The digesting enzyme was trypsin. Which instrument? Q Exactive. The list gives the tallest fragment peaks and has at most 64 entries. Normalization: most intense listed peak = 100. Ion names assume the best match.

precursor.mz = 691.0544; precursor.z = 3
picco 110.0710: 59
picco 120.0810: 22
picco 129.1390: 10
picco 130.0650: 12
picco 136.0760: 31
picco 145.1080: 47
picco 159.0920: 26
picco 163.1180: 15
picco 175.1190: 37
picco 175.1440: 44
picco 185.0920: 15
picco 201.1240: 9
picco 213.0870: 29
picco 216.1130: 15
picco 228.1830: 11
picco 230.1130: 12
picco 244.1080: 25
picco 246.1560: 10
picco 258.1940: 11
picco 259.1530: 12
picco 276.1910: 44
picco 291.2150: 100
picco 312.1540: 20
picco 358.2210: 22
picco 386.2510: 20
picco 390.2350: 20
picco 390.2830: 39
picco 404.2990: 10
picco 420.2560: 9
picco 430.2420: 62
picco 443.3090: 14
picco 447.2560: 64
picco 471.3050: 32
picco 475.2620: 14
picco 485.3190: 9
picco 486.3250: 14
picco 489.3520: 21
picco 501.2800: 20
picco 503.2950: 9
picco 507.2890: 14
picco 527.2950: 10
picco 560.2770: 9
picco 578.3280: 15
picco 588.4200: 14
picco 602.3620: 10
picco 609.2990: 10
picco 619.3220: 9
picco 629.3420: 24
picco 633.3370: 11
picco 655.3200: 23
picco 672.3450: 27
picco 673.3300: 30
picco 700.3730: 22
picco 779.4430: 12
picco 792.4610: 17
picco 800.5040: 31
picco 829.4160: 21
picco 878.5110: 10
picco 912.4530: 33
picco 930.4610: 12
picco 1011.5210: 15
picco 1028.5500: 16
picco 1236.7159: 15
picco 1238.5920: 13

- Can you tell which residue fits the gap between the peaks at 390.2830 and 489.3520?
  The gap amounts to 99.0690; the matching residue is valine (V) at residue mass 99.0684.

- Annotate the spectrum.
  145.1080 = whole tag, 291.2150 = y1, 312.1540 = internal PDV, 386.2510 = b2, 390.2830 = y2, 489.3520 = y3, 501.2800 = b3, 588.4200 = y4, 629.3420 = b4, 700.3730 = b5, 800.5040 = y6, 829.4160 = b6, 912.4530 = b7-18, 930.4610 = b7, 1011.5210 = b8-18

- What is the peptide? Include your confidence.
  [+144.1021]-QLDQAETVLEPDVVVK[+144.1021] (prob. 0.98)

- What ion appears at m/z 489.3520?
  Peak m/z 489.3520 -> y3: the last 3 residues (VVK), charge 1+.

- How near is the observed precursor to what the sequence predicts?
  Since the calculated m/z is 691.0557, the error works out to -1.9 ppm.

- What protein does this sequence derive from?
  Selenoprotein S (Selenos, Q9BCZ4), residues 62 to 77.

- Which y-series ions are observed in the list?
  y1, y2, y3, y4 and y6.